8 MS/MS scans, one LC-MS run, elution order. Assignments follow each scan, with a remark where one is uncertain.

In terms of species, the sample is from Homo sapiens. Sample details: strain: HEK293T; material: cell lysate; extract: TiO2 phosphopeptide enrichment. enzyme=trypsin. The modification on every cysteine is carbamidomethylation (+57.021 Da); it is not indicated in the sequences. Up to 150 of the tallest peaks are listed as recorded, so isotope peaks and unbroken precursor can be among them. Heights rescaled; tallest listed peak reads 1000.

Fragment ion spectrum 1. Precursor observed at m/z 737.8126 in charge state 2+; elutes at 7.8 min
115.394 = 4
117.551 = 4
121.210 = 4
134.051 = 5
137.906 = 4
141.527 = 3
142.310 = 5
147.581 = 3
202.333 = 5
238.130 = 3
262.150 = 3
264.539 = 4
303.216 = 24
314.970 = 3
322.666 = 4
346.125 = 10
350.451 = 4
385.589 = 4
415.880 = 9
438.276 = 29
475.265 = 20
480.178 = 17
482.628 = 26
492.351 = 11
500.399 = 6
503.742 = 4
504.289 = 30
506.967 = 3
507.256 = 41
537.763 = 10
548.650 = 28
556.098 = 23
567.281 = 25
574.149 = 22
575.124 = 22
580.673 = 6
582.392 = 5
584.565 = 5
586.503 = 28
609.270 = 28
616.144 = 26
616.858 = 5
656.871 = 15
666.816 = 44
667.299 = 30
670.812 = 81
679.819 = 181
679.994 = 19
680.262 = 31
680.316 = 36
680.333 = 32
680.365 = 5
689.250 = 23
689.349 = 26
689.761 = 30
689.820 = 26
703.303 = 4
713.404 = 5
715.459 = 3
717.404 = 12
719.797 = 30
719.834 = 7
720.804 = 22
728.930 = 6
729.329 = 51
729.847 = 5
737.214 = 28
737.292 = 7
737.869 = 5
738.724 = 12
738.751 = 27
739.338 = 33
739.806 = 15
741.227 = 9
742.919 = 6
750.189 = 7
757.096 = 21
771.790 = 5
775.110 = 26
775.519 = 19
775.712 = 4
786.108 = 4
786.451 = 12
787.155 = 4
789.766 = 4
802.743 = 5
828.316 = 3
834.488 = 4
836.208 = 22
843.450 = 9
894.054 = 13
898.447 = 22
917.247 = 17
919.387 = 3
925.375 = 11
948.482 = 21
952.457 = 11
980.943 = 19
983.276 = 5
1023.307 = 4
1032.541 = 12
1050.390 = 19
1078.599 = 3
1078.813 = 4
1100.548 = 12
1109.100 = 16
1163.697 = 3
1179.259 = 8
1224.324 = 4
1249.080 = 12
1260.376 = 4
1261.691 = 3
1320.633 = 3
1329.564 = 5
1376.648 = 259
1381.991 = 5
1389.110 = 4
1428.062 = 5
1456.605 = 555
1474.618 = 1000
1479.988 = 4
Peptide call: EEST[Phospho]SSGNVSNRK (leaning, 65%) or EES[Phospho]TSSGNVSNRK (doubtful, 15%) or EESTS[Phospho]SGNVSNRK (doubtful, 5%)
The fragments leave the site open.
Ions assigned for the leading candidate:
- y2, 303.216
- b3, 346.125
- y4, 504.289
- y6, 717.404
- y8-H2O, 843.450
- y9, 948.482
- prec, 1474.618

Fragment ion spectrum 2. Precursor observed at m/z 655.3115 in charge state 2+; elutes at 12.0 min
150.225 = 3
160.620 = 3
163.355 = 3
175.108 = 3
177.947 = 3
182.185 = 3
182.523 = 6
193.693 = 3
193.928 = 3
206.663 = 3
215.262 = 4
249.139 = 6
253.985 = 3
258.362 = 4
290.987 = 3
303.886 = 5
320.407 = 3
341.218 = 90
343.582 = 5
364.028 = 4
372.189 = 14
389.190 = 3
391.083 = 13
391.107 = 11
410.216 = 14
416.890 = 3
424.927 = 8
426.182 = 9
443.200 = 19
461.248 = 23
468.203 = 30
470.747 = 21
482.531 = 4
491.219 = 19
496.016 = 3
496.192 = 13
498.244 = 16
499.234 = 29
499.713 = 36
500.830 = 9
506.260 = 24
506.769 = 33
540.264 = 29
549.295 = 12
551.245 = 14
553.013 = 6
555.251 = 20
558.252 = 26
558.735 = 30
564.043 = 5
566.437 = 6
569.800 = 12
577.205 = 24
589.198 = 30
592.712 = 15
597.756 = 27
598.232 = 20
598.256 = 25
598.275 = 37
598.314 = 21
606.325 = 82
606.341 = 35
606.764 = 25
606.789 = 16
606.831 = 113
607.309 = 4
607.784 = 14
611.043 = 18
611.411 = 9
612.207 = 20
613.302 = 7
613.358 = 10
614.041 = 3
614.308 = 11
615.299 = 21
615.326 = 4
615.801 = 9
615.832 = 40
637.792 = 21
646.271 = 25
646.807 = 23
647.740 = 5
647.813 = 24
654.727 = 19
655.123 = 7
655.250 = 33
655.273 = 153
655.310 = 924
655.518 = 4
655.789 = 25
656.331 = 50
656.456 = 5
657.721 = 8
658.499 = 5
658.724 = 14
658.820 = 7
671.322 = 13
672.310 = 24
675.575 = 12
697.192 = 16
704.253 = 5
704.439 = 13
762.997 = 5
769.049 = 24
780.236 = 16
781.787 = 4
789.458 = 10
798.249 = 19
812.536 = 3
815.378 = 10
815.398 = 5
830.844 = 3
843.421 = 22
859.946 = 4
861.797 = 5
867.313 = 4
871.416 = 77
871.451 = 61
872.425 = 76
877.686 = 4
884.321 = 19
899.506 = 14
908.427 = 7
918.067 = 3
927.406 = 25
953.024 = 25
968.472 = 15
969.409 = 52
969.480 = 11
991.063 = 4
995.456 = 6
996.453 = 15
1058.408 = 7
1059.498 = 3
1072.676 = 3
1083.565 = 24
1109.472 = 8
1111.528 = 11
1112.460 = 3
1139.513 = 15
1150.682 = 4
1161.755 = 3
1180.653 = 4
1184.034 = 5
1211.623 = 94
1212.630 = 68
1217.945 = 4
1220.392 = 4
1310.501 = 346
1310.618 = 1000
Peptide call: TVNSTRET[Phospho]PPK (leaning, 65%) or TVNS[Phospho]TRETPPK (doubtful, 10%) or TVNST[Phospho]RETPPK (doubtful, 10%)
The fragments leave the site open.
Ions assigned for the leading candidate:
- y3, 341.218
- y9-H3PO4^2+, 506.260
- y9^2+, 555.251
- prec-H3PO4^2+, 606.325
- prec-NH3^2+, 646.807
- prec^2+, 655.310
- b8-H3PO4, 871.416
- b8-H3PO4 iso1, 872.425
- y7, 908.427
- b9-H3PO4, 968.472
- b8, 969.409
- b9-H3PO4 iso1, 969.480
- y8, 995.456

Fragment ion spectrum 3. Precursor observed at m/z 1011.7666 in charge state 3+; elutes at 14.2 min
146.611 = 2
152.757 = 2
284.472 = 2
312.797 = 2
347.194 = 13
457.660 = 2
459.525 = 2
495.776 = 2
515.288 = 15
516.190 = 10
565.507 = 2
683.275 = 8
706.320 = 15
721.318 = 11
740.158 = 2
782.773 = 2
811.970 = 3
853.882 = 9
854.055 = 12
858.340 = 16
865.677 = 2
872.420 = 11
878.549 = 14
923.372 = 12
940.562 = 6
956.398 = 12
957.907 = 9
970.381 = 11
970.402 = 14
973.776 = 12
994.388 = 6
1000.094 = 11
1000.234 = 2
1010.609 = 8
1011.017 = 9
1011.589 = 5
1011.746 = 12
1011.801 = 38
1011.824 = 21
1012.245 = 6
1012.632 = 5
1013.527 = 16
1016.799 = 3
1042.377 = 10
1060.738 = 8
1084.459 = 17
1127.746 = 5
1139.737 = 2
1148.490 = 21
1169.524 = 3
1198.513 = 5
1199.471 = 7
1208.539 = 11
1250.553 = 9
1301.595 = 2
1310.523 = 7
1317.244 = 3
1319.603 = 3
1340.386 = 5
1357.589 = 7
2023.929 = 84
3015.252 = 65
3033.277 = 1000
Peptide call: ESSTESSQSAKPVSGQDTSGNTEGS[Phospho]PAAEK (doubtful, 35%) or ESSTESSQSAKPVSGQDTSGNT[Phospho]EGSPAAEK (doubtful, 10%) or ESSTESSQSAKPVSGQDTS[Phospho]GNTEGSPAAEK (doubtful, 5%)
The fragments leave the site open.
Ions assigned for the leading candidate:
- y3, 347.194
- y5, 515.288
- b5-H2O, 516.190
- y17^2+, 858.340
- b9, 923.372
- y19^2+, 956.398
- b10, 994.388
- y24-NH3^2+, 1198.513
- y25^2+, 1250.553
- b13-NH3, 1301.595
- y13-H2O, 1310.523

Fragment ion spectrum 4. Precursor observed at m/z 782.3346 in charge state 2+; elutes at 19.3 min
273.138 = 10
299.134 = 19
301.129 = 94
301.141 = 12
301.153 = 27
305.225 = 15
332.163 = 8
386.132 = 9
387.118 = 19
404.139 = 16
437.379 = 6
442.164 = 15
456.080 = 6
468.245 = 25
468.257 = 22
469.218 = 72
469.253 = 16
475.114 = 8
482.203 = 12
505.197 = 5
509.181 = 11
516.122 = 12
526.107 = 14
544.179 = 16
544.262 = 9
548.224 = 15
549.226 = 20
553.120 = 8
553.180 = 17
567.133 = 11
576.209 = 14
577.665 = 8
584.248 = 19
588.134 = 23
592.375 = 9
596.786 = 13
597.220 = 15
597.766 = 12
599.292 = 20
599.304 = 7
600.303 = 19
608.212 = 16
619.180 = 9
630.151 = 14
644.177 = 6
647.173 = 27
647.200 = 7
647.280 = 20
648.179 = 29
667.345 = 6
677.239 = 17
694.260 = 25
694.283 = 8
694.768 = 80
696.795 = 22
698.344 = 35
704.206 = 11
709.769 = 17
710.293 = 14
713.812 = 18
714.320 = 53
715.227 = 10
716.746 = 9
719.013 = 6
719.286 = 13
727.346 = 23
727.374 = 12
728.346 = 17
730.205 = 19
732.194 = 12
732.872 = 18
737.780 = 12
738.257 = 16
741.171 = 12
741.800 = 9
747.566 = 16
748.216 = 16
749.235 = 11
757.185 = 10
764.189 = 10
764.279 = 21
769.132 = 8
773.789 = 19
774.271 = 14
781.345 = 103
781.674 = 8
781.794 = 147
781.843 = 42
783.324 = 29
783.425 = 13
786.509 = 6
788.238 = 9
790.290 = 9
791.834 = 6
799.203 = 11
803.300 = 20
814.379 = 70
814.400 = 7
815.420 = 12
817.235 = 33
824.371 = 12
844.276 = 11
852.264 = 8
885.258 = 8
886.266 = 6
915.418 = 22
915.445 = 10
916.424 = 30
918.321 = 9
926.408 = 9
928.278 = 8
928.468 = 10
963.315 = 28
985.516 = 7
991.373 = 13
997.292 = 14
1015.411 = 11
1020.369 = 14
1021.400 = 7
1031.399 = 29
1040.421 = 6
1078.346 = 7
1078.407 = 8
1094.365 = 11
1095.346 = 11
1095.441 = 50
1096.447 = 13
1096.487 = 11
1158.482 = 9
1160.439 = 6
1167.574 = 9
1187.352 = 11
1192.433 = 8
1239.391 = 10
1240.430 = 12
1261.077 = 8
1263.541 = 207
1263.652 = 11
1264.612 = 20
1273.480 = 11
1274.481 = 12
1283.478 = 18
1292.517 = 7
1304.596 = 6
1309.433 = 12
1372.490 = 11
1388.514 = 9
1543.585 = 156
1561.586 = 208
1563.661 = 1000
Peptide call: HYPAPY[Phospho]GPGPGQDK (fairly confident, 90%)
Ions assigned:
- a2, 273.138
- b2, 301.129
- b4, 469.218
- y5, 544.262
- y10^2+, 548.224
- y7, 698.344
- y13^2+, 713.812
- y10-NH3, 1078.407
- y10, 1095.441
- y10 iso1, 1096.447
- y12, 1263.541
- prec, 1563.661

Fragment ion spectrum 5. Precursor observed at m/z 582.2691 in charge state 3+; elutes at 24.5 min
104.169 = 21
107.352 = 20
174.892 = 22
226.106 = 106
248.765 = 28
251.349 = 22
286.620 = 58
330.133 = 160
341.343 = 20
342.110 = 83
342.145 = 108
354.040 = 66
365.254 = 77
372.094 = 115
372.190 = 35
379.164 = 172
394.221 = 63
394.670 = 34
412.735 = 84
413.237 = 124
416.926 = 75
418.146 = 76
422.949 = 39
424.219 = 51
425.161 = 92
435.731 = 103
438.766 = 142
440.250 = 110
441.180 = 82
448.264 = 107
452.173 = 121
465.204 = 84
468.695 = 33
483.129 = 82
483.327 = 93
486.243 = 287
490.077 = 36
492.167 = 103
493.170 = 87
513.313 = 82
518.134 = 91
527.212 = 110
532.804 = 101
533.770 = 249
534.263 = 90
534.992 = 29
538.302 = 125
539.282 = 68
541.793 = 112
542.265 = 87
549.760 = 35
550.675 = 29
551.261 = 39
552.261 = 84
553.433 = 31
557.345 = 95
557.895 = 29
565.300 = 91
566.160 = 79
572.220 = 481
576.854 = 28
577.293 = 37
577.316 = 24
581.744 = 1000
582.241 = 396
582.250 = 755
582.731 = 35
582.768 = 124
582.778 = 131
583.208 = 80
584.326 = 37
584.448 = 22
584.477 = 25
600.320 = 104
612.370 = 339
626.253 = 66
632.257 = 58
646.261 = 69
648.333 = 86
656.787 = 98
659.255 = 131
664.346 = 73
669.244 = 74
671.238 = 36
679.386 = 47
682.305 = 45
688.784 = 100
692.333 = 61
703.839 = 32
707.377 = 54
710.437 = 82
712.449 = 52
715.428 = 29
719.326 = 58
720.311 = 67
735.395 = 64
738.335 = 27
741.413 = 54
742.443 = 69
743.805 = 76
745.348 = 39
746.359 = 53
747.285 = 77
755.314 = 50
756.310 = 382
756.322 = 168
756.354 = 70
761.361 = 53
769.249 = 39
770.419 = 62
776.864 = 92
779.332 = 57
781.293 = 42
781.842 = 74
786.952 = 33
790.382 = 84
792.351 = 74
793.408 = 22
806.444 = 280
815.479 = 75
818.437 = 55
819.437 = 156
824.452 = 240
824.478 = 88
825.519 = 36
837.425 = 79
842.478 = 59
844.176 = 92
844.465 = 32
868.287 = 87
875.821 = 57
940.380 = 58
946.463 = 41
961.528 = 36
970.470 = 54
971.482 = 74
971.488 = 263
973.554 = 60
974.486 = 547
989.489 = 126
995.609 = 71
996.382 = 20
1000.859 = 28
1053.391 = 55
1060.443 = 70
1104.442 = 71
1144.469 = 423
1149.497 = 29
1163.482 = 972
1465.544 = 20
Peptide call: KLQLEETM[Oxidation]PSPY[Phospho]GR (confident, 99%)
Ions assigned:
- y4^2+, 286.620
- y5^2+, 330.133
- b7-H2O^2+, 412.735
- y7^2+, 452.173
- b4, 483.327
- b8-H2O^2+, 486.243
- y4, 572.220
- b5, 612.370
- y5, 659.255
- b6, 741.413
- y12-NH3^2+, 743.805
- y6, 756.310
- b7-H2O, 824.452
- b7, 842.478
- b8-H2O, 971.488
- b8, 989.489

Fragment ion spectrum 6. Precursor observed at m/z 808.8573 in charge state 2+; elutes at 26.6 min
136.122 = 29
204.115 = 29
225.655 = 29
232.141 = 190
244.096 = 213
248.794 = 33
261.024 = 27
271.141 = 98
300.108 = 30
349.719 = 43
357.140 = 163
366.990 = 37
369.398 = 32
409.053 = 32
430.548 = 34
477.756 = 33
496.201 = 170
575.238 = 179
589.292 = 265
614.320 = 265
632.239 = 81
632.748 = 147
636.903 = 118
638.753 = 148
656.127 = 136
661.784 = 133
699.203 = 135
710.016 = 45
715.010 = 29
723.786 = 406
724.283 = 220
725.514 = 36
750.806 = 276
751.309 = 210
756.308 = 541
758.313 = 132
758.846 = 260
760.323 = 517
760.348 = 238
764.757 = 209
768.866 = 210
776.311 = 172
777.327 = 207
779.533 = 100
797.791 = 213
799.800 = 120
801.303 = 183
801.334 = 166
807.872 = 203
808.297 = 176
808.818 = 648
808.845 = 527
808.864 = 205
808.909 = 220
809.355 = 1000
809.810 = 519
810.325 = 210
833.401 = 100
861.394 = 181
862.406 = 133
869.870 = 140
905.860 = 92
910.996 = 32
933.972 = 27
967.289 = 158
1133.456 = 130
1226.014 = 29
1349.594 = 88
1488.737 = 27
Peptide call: LQLEETM[Oxidation]PSPY[Phospho]GR (doubtful, 30%) or TTNREACRDLS[Phospho]GR selected as M+1 (doubtful, 20%) or LQLEETM[Oxidation]PS[Phospho]PYGR (doubtful, 10%)
Ions assigned for the leading candidate:
- y2, 232.141
- y6, 756.308
- b7, 861.394
- y9, 1133.456

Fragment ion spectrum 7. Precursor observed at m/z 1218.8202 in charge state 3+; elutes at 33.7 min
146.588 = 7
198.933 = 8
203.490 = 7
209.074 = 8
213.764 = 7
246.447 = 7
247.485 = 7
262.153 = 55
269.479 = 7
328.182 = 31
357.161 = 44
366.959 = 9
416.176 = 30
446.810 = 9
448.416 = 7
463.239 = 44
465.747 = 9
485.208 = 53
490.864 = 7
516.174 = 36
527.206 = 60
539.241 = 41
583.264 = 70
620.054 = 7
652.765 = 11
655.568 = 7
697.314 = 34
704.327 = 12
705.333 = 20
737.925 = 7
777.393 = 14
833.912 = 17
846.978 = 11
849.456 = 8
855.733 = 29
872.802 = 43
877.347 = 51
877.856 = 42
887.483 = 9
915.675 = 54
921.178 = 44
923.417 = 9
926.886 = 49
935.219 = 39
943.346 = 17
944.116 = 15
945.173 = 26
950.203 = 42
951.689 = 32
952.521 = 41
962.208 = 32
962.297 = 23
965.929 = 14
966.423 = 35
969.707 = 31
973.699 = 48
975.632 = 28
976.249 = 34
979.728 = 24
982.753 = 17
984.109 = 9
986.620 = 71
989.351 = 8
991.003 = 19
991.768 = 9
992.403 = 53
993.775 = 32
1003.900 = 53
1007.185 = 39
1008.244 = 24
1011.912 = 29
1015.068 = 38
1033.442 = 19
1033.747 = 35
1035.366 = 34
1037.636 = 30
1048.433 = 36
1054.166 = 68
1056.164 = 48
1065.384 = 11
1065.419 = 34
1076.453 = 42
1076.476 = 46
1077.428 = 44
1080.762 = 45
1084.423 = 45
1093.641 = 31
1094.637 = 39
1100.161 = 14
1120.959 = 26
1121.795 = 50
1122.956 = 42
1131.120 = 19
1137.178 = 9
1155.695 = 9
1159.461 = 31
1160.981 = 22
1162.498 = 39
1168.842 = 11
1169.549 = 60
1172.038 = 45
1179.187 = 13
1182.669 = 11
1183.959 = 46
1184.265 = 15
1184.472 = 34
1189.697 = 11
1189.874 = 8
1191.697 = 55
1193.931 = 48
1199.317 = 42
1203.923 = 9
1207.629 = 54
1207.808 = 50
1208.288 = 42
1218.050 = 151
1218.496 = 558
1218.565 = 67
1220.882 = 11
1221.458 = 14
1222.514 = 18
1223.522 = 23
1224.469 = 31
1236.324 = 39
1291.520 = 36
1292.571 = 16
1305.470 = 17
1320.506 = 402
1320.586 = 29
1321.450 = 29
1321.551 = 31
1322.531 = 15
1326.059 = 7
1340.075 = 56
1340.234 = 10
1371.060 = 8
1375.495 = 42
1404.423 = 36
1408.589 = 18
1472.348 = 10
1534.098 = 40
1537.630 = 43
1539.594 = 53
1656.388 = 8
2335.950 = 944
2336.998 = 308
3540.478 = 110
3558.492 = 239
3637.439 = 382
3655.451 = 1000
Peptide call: [Gln->pyro-Glu]-QEPEVNGGSGDAVPSGNEVS[Phospho]ENM[Oxidation]EEEAENQAESR (doubtful, 35%) or [Gln->pyro-Glu]-QEPEVNGGSGDAVPS[Phospho]GNEVSENM[Oxidation]EEEAENQAESR (doubtful, 25%)
The fragments leave the site open.
Ions assigned for the leading candidate:
- y2, 262.153
- y6, 704.327
- y9, 1033.442
- y10, 1162.498
- b13, 1223.522
- y11, 1291.520
- a14, 1292.571
- b14, 1320.586

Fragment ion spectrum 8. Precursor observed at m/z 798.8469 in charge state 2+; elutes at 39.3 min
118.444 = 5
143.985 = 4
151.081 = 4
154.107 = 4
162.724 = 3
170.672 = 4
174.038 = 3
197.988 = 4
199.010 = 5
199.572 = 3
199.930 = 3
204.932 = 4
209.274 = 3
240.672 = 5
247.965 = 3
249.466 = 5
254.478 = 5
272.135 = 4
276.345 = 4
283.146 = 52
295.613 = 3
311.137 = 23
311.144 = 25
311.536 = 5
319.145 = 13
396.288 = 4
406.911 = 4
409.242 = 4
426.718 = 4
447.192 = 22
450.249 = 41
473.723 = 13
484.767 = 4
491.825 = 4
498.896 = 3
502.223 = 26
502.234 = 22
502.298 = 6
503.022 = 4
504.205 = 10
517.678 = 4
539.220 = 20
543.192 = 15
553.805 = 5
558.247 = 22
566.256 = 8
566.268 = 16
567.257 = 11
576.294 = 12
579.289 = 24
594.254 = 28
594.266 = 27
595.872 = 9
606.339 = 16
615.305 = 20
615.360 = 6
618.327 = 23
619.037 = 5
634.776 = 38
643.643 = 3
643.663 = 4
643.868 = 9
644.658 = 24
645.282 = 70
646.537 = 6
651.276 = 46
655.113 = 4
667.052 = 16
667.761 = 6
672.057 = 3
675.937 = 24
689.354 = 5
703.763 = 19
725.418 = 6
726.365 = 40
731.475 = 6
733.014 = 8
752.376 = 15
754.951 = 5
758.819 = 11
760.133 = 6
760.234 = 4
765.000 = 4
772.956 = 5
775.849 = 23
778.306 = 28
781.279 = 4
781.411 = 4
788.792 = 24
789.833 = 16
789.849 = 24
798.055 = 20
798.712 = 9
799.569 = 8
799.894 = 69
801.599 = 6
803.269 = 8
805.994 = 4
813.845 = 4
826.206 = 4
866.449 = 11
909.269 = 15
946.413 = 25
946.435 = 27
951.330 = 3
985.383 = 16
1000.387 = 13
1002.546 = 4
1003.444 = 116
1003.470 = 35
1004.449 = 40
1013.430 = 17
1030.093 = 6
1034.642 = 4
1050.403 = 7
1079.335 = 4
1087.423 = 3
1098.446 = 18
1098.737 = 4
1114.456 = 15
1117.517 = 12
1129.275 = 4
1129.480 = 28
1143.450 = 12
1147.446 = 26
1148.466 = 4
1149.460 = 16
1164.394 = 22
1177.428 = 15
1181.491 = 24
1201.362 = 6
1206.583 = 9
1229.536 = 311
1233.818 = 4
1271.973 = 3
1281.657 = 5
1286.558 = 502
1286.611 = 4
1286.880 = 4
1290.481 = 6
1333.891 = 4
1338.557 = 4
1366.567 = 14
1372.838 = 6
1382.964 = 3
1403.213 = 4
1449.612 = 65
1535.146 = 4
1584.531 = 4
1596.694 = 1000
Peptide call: FYGPEGPY[Phospho]GVFAGR (confident, 99%)
Ions assigned:
- a2, 283.146
- b2, 311.137
- y4, 450.249
- y9^2+, 502.223
- a5, 566.256
- b5, 594.254
- y6, 606.339
- y12-H2O^2+, 634.776
- b6, 651.276
- prec-H2O^2+, 789.849
- y8, 946.413
- y9, 1003.444
- y9 iso1, 1004.449
- y10-H2O, 1114.456
- b10, 1147.446
- y11, 1229.536
- y12, 1286.558
- y13, 1449.612
- prec, 1596.694